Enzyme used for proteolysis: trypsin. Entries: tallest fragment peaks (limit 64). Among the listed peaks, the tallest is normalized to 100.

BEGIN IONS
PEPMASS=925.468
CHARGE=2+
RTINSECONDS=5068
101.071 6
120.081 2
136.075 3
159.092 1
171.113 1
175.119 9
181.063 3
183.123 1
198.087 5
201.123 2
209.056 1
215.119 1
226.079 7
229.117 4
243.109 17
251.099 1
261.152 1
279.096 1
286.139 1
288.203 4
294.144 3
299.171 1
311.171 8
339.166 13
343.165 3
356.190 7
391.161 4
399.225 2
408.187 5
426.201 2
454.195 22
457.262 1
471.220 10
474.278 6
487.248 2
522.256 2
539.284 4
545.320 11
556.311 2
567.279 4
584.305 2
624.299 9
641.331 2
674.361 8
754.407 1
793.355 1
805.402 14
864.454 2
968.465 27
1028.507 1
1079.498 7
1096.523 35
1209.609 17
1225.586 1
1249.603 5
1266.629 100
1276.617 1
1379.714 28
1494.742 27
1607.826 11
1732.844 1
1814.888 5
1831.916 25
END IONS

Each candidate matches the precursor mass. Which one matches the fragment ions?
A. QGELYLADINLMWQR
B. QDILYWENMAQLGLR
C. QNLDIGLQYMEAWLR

C fits best. How many b and y ions match? 1 for A, 2 for B and 19 for C.

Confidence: very strong
Assigned peaks: [(175.119, "y1"), (288.203, "y2"), (474.278, "y3"), (545.320, "y4"), (674.361, "y5"), (805.402, "y6"), (968.465, "y7"), (1096.523, "y8"), (1209.609, "y9"), (1266.629, "y10"), (1379.714, "y11"), (1494.742, "y12"), (1607.826, "y13"), (243.109, "b2"), (356.190, "b3"), (471.220, "b4"), (584.305, "b5"), (641.331, "b6"), (754.407, "b7"), (1079.498, "y8-NH3"), (1249.603, "y10-NH3"), (339.166, "b3-NH3"), (454.195, "b4-NH3"), (567.279, "b5-NH3"), (624.299, "b6-NH3"), (864.454, "b8-H2O"), (1028.507, "b9-NH3"), (101.071, "a1"), (556.311, "a5"), (171.113, "IG internal"), (201.123, "LD-CO internal"), (229.117, "LD internal"), (286.139, "DIG internal"), (299.171, "GLQ internal"), (399.225, "LDIG internal"), (136.075, "immonium Y"), (159.092, "immonium W")]